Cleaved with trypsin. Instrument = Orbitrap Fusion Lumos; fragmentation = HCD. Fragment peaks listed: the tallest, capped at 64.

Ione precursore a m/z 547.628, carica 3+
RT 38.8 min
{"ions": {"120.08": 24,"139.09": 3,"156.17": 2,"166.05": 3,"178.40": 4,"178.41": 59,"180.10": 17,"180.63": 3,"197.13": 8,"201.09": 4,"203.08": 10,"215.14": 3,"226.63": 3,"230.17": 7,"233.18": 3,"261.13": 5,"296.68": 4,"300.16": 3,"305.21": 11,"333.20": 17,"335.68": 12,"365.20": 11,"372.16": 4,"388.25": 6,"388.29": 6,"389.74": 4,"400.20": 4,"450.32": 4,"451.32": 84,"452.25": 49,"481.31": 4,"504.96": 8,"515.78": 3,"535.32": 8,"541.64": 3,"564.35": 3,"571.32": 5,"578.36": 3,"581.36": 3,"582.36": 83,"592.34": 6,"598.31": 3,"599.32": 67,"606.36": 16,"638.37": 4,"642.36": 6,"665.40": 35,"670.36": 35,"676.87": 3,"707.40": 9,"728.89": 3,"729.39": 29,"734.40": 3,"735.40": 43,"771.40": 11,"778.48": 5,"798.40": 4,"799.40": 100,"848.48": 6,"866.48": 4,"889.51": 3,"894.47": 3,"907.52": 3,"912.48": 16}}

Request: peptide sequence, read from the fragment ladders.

With a charge of 3+, the precursor at m/z 547.628 amounts to 1639.862 Da as a neutral molecule.

The y series is read from the C-terminus and starts from water plus a proton (19.018):
y1 451.32: +432.30 = K(+304.21)
y2 582.36: +131.04 = M
y3 729.39: +147.03 = M(+15.99)
Taking the last y ion from MH+ leaves 911.48 = residues not identified by this step

We read the b series from the N-terminus, starting from a proton (1.007):
b1 452.25: +451.24 = M(+15.99) with the terminal +304.21
b2 599.32: +147.07 = F
b3 670.36: +71.04 = A
b4 799.40: +129.04 = E
b5 912.48: +113.08 = L/I
From the last b ion up to MH+ less water: 710.38 = residues not identified by this step

With a calculated mass of 1639.863 Da, [TMTpro]-M[Oxidation]FAEIM[Oxidation]MK[TMTpro] is the matched peptide. Telling L from I takes more than these masses.

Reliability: 99%
Fragment ions: 799.40 is b(4) | 451.32 is y(1) | 582.36 is y(2) | 599.32 is b(2) | 452.25 is b(1) | 735.40 is b(4)-CH4SO | 670.36 is b(3) | 665.40 is y(3)-CH4SO | 729.39 is y(3) | 120.08 is imm F | 333.20 is y(3)-CH4SO++ | 912.48 is b(5) | 606.36 is b(3)-CH4SO | 771.40 is a(4) | 365.20 is y(3)++ | 305.21 is intact tag | 535.32 is b(2)-CH4SO | 848.48 is b(5)-CH4SO | 642.36 is a(3) | 261.13 is int(IM[Oxidation]) | 571.32 is a(2) | 778.48 is y(4)-CH4SO | 201.09 is int(AE) | 894.47 is b(5)-H2O | 564.35 is y(2)-H2O | 907.52 is y(5)-CH4SO